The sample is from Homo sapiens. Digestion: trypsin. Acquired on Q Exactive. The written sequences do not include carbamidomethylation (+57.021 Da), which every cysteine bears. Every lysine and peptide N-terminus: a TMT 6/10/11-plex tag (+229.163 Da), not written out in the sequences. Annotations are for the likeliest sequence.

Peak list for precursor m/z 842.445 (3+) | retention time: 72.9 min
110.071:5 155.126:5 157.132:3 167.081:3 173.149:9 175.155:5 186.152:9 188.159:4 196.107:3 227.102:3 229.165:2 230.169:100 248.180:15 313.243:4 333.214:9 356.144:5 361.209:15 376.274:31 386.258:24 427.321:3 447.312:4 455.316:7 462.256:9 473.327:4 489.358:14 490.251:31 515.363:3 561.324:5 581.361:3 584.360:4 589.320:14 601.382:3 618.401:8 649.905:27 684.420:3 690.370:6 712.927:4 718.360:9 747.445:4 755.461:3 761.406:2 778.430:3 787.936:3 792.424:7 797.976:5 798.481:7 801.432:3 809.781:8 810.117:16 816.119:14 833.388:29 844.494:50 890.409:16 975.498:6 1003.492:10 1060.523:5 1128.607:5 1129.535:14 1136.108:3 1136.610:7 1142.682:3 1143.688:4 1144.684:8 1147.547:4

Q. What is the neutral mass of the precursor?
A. It comes to 2524.313 Da, via (m/z − 1.00728) × 3.

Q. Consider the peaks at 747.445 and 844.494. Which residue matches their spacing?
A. Difference 97.049, in line with proline (P) (residue mass 97.053).

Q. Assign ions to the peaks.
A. [(227.102, "int(PE)"), (230.169, "whole tag"), (333.214, "a1+"), (356.144, "int(PEE)"), (361.209, "b1+"), (376.274, "y1+"), (427.321, "int(PK-CO)"), (455.316, "int(PK)"), (462.256, "a2+"), (489.358, "y2+"), (490.251, "b2+"), (561.324, "a3+"), (584.360, "int(KPE)"), (589.320, "b3+"), (601.382, "y6++"), (618.401, "y3+"), (649.905, "y7++"), (684.420, "y8-H3PO4++"), (690.370, "a4+"), (712.927, "y9-H3PO4++"), (718.360, "b4+"), (747.445, "y4+"), (792.424, "b11-H3PO4++"), (797.976, "y11-H3PO4++"), (798.481, "y11-H3PO4++ 13C"), (809.781, "parent-H3PO4+++"), (810.117, "parent-H3PO4+++ 13C"), (833.388, "b5+"), (844.494, "y5+"), (890.409, "b6+"), (975.498, "a7+"), (1003.492, "b7+"), (1060.523, "b8+"), (1129.535, "b9-H3PO4+")]

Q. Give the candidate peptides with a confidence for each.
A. MEVEDGLGS(ph)PKPEEIK
Confidence: almost certain

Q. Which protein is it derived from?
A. Mediator of RNA polymerase II transcription subunit 13-like (MED13L, Q71F56), residues 915 to 930.

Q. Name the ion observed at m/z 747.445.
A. For m/z 747.445, the assignment is y4+: the last 4 residues (EEIK), charge 1+.